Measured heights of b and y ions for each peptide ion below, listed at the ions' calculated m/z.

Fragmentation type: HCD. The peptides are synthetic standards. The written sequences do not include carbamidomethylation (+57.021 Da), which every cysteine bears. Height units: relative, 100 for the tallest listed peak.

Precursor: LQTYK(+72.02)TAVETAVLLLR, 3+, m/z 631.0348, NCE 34
175.119/46(y1) 242.150/33(b2)
288.203/28(y2) 343.198/14(b3)
353.692/3(b5++) 401.287/48(y3)
404.216/7(b6++) 439.735/2(b7++)
489.269/3(b8++) 506.261/6(b4)
514.371/98(y4) 613.440/100(y5)
684.477/60(y6) 689.367/3(b12++)
706.377/12(b5) 785.524/97(y7)
807.425/10(b6) 878.462/24(b7)
914.567/92(y8) 977.530/6(b8)
1013.635/33(y9) 1084.672/8(y10)
1185.720/6(y11)

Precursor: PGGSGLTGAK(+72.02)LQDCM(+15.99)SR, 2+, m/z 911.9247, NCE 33
155.081/47(b2) 175.119/86(y1)
212.103/80(b3) 262.151/23(y2)
299.135/82(b4) 356.156/83(b5)
409.186/17(y3) 469.241/100(b6)
570.288/47(b7) 627.310/19(b8)
698.347/25(b9) 834.888/21(y15++)
898.463/46(b10) 1253.561/48(y10)
1524.714/26(y13) 1668.768/15(y15)

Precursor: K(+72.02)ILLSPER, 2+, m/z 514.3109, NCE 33
175.119/14(y1) 304.162/1(y2)
314.207/25(b2) 401.214/7(y3)
427.292/11(b3) 488.246/24(y4)
540.376/1(b4) 601.330/31(y5)
714.414/100(y6) 827.499/20(y7)

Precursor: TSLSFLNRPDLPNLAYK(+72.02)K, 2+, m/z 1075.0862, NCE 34
147.113/85(y1) 302.171/90(b3)
347.229/100(y2) 389.203/94(b4)
510.292/38(y3) 581.329/43(y4)
905.509/23(y7) 919.500/35(b8)
1131.579/92(b10) 1244.663/77(b11)
1639.880/40(b15) 1802.944/37(b16)